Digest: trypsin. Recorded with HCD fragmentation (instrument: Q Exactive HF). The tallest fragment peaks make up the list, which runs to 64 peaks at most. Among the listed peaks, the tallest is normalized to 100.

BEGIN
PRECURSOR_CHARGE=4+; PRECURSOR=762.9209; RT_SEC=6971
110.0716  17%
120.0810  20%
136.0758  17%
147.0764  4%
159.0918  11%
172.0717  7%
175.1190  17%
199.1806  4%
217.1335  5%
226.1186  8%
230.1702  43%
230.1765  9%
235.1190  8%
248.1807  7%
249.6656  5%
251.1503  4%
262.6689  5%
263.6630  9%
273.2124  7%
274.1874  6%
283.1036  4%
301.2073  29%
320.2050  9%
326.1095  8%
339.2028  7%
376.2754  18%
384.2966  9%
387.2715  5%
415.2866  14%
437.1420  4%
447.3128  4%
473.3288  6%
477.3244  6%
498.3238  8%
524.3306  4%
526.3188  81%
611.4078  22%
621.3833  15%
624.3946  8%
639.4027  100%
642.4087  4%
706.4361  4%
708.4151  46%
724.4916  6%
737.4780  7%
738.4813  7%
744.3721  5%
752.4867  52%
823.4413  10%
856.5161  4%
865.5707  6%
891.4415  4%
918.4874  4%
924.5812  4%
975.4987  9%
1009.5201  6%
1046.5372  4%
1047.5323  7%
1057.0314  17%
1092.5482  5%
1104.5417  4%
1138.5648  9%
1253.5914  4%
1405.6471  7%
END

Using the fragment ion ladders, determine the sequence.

Precursor record: m/z 762.9209 | charge 4+ | neutral mass 3047.654 Da.

Stepping through the y ions from the C-terminus, beginning from water plus a proton (19.018):
y1 175.1190: +156.1012 = R
y2 274.1874: +99.0684 = V
y3 387.2715: +113.0841 = L/I
y4 524.3306: +137.0591 = H
y5 621.3833: +97.0527 = P
y6 708.4151: +87.0318 = S
y7 823.4413: +115.0262 = D
y8 1009.5201: +186.0788 = W
y9 1138.5648: +129.0447 = E
y10 1253.5914: +115.0266 = D
From the end of the y ladder to the whole peptide (MH+): 1795.07 = a gap, not read here

b series, N-terminal end first, starting from the mass of a proton (1.007):
b1 301.2073: +300.2000 = A with the terminal +229.16
b3 526.3188: +225.1115 = possibly P + Q (order not shown)
b4 639.4027: +113.0839 = L/I
b5 752.4867: +113.0840 = L/I
b6 865.5707: +113.0840 = L/I

Between the cleavages of b 865.5707 and y 1253.5914, by the precursor mass: 930.51 = a gap, not read here

What the steps support is [+229.1629]-A[225.1115]LLL[930.51]DEWDSPHLVR; they leave the rest open. Any L could be I.

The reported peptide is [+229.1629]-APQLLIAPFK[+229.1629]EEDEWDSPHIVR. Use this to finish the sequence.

The gap of 225.1115 is PQ, calculated 225.111.
The gap of 930.51 is APFK[+229.1629]EE, calculated 930.501.
Its calculated mass is 3047.649 Da, and the precursor gives 3047.654.

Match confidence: 0.99
Peak labels:
110.0716  imm. H
120.0810  imm. F
159.0918  imm. W
175.1190  y1
226.1186  int PQ
230.1702  cleaved tag
235.1190  int PH
251.1503  int HI
262.6689  y4²⁺
273.2124  a1
274.1874  y2
301.2073  b1
339.2028  int PQL
387.2715  y3
498.3238  a3
524.3306  y4
526.3188  b3
611.4078  a4
621.3833  y5
639.4027  b4
708.4151  y6
724.4916  a5
752.4867  b5
823.4413  y7
865.5707  b6
975.4987  int PFK[+229.1629]EED
1009.5201  y8
1057.0314  y15²⁺
1092.5482  y16²⁺
1138.5648  y9
1253.5914  y10